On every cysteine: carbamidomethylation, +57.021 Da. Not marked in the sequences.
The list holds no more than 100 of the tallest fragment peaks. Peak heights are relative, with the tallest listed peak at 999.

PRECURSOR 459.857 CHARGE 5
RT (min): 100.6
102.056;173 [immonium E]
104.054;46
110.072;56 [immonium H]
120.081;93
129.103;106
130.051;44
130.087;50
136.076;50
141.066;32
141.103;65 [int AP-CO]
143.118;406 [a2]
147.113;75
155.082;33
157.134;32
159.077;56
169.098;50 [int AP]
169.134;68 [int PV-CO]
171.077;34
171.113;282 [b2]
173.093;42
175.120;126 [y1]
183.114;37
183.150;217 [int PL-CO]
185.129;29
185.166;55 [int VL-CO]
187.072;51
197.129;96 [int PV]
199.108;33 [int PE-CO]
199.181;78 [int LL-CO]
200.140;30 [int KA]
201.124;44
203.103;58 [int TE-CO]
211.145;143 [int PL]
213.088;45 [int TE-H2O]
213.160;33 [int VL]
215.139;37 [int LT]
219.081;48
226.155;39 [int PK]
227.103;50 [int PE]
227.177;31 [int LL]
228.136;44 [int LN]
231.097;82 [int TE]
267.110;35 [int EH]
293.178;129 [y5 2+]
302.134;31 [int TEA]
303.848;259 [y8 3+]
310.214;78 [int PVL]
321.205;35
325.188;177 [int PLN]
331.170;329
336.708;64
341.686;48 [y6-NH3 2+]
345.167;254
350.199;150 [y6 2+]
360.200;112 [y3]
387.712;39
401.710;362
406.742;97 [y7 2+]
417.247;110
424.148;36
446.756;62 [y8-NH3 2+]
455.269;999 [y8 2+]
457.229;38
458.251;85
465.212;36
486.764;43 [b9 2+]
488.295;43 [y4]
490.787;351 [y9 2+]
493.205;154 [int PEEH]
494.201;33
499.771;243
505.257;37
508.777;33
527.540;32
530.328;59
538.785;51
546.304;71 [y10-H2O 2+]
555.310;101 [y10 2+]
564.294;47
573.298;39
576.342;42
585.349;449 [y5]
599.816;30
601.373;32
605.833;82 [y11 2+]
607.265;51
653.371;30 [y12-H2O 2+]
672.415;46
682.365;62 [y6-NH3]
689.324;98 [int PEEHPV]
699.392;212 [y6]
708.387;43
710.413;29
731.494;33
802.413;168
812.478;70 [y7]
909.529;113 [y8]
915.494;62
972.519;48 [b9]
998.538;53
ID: VAPEEHPVLLTEAPLNPKANR
Confidence in the match: confident, 99%
PTMs: none
Explained intensity: 65%
Neutral mass: 2294.249 Da
Order taken from the database: V1-A2, P3-L9, A19-N20

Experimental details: Sample origin: Homo sapiens. Sample details: material: colorectal tissue, microdissected cells (FFPE); clinical group: adenoma. Peptides were generated by digestion with trypsin. Fragmentation type: HCD.